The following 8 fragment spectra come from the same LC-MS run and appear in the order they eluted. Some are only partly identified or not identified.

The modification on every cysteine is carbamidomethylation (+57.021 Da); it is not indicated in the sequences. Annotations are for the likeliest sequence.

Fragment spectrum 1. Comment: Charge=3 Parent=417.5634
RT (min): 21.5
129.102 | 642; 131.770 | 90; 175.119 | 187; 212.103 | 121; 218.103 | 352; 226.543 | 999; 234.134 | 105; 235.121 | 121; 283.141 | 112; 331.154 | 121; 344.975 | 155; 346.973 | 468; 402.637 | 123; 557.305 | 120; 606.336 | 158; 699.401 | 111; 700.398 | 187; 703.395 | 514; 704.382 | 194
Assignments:
y1+: 175.119
b2+: 235.121
int PNA: 283.141
b3-H2O+: 331.154
y9++: 557.305
y4+: 606.336
y5+: 703.395
Candidates, best first:
- HPNAKPW(kyn)QIR [0.85]
Molecular formula: C56H87N19O14
Theoretical neutral mass: 1249.6680 Da
Backbone bonds with an ion: 5 of 9
Source protein: Serine protease, subtilisin family (SAMN02745226_01890, A0A1M7TDR3)
Species: Fervidobacterium gondwanense
Neutral mass: 1249.668 Da

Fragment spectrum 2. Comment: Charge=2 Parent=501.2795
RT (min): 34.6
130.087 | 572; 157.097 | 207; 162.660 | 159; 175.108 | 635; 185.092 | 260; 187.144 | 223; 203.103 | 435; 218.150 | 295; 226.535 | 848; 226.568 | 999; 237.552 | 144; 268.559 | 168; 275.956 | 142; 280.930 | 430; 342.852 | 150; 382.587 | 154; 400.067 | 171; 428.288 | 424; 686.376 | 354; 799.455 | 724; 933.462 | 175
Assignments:
y1-NH3+: 130.087
a2+: 175.108
b2-H2O+: 185.092
b2+: 203.103
y2+: 218.150
y4+: 428.288
y6+: 686.376
y7+: 799.455
Candidates, best first:
- TTLEEPLAK [0.99]
Molecular formula: C44H76N10O16
Theoretical neutral mass: 1000.5441 Da
Backbone bonds with an ion: 4 of 8
Source protein: Iron(III) transport system substrate-binding protein (SAMN02745226_00300, A0A1M7RXN2)
Species: Fervidobacterium gondwanense
Neutral mass: 1000.544 Da

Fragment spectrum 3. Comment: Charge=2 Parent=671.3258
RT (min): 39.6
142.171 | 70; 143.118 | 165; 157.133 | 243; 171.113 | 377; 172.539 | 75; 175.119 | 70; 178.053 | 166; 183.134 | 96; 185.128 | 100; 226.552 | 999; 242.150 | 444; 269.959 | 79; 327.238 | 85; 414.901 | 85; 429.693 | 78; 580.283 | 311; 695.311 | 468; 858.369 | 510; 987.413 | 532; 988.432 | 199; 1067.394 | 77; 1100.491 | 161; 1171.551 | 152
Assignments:
a2+: 143.118
int AI-CO: 157.133
b2+: 171.113
y1+: 175.119
int AI: 185.128
b3+: 242.150
y7++: 429.693
y5+: 580.283
y6+: 695.311
y7+: 858.369
y8+: 987.413
y9+: 1100.491
y10+: 1171.551
Candidates, best first:
- VAAIEYN(deam)GGQYR [0.98]
Molecular formula: C59H88N16O20
Theoretical neutral mass: 1340.6361 Da
Backbone bonds with an ion: 7 of 11
Source protein: Serine protease, subtilisin family (SAMN02745226_01890, A0A1M7TDR3)
Species: Fervidobacterium gondwanense
Neutral mass: 1340.637 Da

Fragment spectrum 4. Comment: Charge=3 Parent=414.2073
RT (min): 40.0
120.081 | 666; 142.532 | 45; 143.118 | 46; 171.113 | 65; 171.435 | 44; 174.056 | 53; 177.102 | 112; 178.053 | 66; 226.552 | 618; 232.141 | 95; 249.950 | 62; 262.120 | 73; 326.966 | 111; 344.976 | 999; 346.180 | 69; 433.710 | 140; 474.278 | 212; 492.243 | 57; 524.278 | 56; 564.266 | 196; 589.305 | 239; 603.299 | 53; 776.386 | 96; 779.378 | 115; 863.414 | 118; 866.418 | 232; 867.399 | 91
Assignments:
immonium F: 120.081
a2+: 143.118
b2+: 171.113
y2+: 232.141
int GGF: 262.120
y3+: 346.180
y7++: 433.710
y4+: 474.278
y10++: 564.266
y5+: 589.305
y6+: 779.378
y7+: 866.418
Candidates, best first:
- LGGFSW(kyn)DKNGR [0.90]
Molecular formula: C54H81N17O17
Theoretical neutral mass: 1239.5996 Da
Backbone bonds with an ion: 8 of 10
Source protein: Peptide/nickel transport system substrate-binding protein (SAMN02745226_00411, A0A1M7S0N2)
Species: Fervidobacterium gondwanense
Neutral mass: 1239.600 Da

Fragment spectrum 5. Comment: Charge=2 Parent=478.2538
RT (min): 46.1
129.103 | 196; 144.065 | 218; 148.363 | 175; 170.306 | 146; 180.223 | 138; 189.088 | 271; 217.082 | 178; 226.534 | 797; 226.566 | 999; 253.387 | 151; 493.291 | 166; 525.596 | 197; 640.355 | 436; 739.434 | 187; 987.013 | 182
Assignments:
a2+: 189.088
b2+: 217.082
y3+: 493.291
y4+: 640.355
y5+: 739.434
Candidates, best first:
- DTVFKW(kyn)R [0.85]
Molecular formula: C44H66N12O12
Theoretical neutral mass: 954.4923 Da
Backbone bonds with an ion: 3 of 6
Source protein: Ig-like domain-containing protein (SAMN02745226_01889, A0A1M7TDV6)
Species: Fervidobacterium gondwanense
Neutral mass: 954.493 Da

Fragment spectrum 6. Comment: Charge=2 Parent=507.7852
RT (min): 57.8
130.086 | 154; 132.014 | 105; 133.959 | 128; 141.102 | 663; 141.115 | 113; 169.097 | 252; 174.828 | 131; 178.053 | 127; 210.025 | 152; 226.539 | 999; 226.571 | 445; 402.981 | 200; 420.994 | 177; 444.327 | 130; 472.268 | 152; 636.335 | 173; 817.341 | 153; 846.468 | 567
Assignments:
y1-NH3+: 130.086
a2+: 141.102
b2+: 169.097
y8++: 472.268
y5+: 636.335
y7+: 846.468
Candidates, best first:
- APPILNFDK [0.80]
Neutral mass: 1013.556 Da

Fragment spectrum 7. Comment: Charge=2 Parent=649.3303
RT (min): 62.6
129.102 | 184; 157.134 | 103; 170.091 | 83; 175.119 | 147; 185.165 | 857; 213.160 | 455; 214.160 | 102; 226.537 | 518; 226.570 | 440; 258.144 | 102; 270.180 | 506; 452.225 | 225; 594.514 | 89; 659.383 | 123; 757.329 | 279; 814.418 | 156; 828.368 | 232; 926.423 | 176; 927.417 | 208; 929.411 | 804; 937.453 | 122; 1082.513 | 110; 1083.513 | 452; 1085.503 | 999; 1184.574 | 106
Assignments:
y1+: 175.119
a2+: 185.165
b2+: 213.160
int GVT: 258.144
b3+: 270.180
y3+: 452.225
y5+: 757.329
y6+: 828.368
y7+: 929.411
y9+: 1085.503
y10+: 1184.574
Candidates, best first:
- IVGVTAW(kyn)DNYR [0.90]
Molecular formula: C58H88N16O18
Theoretical neutral mass: 1296.6463 Da
Backbone bonds with an ion: 8 of 10
Source protein: Iron complex transport system substrate-binding protein (SAMN02745226_00673, A0A1M7SAG2)
Species: Fervidobacterium gondwanense
Neutral mass: 1296.646 Da

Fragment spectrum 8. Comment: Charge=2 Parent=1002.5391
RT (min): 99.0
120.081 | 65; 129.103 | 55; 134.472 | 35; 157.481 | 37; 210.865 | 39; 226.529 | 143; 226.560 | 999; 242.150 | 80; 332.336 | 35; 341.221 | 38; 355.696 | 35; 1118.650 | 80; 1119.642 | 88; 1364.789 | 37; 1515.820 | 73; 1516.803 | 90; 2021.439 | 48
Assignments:
immonium F: 120.081
y1-H2O+: 129.103
b3+: 242.150
b4+: 341.221
y10+: 1118.650
y14+: 1516.803
Candidates, best first:
- AIGVFPN(deam)GEPITSIFEIAK [0.60]
Neutral mass: 2003.064 Da

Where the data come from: Sample: Fervidobacterium gondwanense DSM 13020. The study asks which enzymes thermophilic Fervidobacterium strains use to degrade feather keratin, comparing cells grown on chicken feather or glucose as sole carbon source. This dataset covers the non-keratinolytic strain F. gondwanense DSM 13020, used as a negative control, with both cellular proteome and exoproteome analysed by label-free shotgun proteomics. The sample: strain: DSM 13020; genome: CP126501. Proteolysis was carried out with trypsin. Spectrometer: Orbitrap Exploris 480.